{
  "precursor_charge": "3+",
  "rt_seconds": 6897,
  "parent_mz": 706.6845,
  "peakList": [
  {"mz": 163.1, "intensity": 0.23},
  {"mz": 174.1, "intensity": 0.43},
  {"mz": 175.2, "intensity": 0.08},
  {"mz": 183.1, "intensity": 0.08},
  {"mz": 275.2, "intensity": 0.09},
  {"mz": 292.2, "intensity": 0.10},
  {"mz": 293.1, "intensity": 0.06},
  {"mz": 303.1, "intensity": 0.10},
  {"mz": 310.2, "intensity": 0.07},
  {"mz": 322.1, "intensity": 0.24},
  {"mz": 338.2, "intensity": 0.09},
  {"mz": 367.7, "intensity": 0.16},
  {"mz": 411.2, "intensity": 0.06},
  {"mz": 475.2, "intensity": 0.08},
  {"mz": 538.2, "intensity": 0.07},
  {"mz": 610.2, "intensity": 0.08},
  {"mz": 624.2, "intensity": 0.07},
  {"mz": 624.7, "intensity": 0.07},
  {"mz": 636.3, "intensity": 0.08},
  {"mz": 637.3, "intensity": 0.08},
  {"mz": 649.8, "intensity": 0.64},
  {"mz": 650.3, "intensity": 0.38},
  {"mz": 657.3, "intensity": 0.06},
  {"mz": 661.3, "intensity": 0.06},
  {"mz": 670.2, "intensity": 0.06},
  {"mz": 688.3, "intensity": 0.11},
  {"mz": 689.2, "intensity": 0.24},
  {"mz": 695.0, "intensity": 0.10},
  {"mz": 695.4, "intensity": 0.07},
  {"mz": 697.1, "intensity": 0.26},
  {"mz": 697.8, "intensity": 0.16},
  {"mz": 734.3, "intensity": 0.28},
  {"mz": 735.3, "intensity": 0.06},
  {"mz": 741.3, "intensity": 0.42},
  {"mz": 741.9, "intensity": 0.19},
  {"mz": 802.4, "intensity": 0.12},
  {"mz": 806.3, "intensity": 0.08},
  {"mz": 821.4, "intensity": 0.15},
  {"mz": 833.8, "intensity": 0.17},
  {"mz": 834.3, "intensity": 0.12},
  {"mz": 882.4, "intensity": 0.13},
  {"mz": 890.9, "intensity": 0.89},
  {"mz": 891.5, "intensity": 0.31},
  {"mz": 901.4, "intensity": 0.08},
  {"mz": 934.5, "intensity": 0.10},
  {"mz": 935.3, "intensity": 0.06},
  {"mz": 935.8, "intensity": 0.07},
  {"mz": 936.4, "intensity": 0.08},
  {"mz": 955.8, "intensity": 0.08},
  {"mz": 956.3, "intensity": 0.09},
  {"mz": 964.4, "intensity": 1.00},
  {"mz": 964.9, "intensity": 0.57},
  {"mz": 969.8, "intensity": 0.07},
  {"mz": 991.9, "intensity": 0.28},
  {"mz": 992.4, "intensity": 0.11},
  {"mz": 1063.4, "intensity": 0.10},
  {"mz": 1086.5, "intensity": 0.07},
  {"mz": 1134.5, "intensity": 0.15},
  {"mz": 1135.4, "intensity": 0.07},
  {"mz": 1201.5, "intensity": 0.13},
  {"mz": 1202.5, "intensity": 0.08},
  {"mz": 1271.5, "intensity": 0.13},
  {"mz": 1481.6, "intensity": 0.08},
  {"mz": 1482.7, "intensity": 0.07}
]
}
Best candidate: W(kyn)FNGQPIHAELSPVTDFR (prob. 90%)
Modified residues: oxidation to kynurenine on W1
Elemental formula: C97H140N26O28
Calculated mass: 2117.0330 Da
Bond coverage: 10 of 17
Neutral mass: 2117.032 Da
Residues whose order the peaks leave open: G4-I7, S12-V14, T15-D16, F17-R18
Assigned peaks: 322.1 y2+, 538.2 y4+, 821.4 y7+, 411.2 y7++, 934.5 y8+, 1063.4 y9+, 1134.5 y10+, 1271.5 y11+, 636.3 y11++, 833.8 y15++, 890.9 y16++, 964.4 y17++, 338.2 b2+, 649.8 b11++, 163.1 a1+, 367.7 y6++ or b6++, 734.3 y6+ or b6+, 741.3 y13++ or b13++, 882.4 y16-NH3++ or y16-H2O++, 1481.6 b13+ or y13+, 935.3 y8+ isotope, 1135.4 y10+ isotope

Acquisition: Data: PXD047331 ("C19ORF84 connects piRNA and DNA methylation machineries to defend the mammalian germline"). Sample organism: Mus musculus. Proteins were subjected to digestion with trypsin. Peptides were fragmented with HCD and the spectra were recorded on Orbitrap Fusion Lumos. Expect fragment mass errors of up to 0.5 m/z.